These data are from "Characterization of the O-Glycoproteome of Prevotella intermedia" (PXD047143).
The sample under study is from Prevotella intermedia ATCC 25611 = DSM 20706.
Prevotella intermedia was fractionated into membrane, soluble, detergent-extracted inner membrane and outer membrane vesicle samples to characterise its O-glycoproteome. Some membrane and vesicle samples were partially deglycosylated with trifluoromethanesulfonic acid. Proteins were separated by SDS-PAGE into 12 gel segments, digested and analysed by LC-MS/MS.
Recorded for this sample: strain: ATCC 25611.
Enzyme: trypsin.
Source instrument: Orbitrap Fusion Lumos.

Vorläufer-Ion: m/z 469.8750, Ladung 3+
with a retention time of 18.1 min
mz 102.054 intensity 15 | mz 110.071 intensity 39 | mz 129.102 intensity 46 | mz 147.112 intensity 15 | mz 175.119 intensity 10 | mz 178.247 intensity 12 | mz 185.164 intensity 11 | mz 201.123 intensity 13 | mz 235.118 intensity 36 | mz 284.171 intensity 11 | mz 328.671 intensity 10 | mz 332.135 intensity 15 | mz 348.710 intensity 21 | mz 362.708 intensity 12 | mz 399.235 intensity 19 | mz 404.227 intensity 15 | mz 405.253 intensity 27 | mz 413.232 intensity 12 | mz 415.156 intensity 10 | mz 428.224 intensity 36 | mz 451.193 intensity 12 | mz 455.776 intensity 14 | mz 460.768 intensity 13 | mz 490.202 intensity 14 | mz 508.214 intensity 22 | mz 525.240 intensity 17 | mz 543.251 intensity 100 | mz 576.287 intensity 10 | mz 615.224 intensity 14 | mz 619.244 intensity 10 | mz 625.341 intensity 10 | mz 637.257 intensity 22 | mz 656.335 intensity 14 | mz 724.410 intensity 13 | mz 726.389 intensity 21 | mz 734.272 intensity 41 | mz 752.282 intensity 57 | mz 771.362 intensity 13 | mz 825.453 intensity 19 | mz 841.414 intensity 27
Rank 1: HPDTGEDLN[Deamidated]GSHK - confident
Modified residues: deamidation on N9
Elemental formula: C57H86N18O24
Monoisotopic mass: 1406.6062 Da
Precursor mass error: -2.2 ppm
Explained intensity: 66%
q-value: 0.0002
Organism: Prevotella intermedia
Peaks accounted for:
mz 102.054 intensity 15 <imm. E> | mz 110.071 intensity 39 <imm. H> | mz 129.102 intensity 46 <y1-H2O> | mz 147.112 intensity 15 <y1> | mz 175.119 intensity 10 <?> | mz 178.247 intensity 12 <?> | mz 185.164 intensity 11 <?> | mz 201.123 intensity 13 <?> | mz 235.118 intensity 36 <b2> | mz 284.171 intensity 11 <y2> | mz 328.671 intensity 10 <y6^2> | mz 332.135 intensity 15 <b3-H2O> | mz 348.710 intensity 21 <?> | mz 362.708 intensity 12 <?> | mz 399.235 intensity 19 <?> | mz 404.227 intensity 15 <?> | mz 405.253 intensity 27 <?> | mz 413.232 intensity 12 <?> | mz 415.156 intensity 10 <?> | mz 428.224 intensity 36 <y4> | mz 451.193 intensity 12 <b4> | mz 455.776 intensity 14 <?> | mz 460.768 intensity 13 <?> | mz 490.202 intensity 14 <b5-H2O> | mz 508.214 intensity 22 <b5> | mz 525.240 intensity 17 <y5-H2O> | mz 543.251 intensity 100 <y5> | mz 576.287 intensity 10 <?> | mz 615.224 intensity 14 <int(PDTGED)> | mz 619.244 intensity 10 <b6-H2O> | mz 625.341 intensity 10 <?> | mz 637.257 intensity 22 <b6> | mz 656.335 intensity 14 <y6> | mz 724.410 intensity 13 <?> | mz 726.389 intensity 21 <?> | mz 734.272 intensity 41 <b7-H2O> | mz 752.282 intensity 57 <b7> | mz 771.362 intensity 13 <y7> | mz 825.453 intensity 19 <?> | mz 841.414 intensity 27 <?>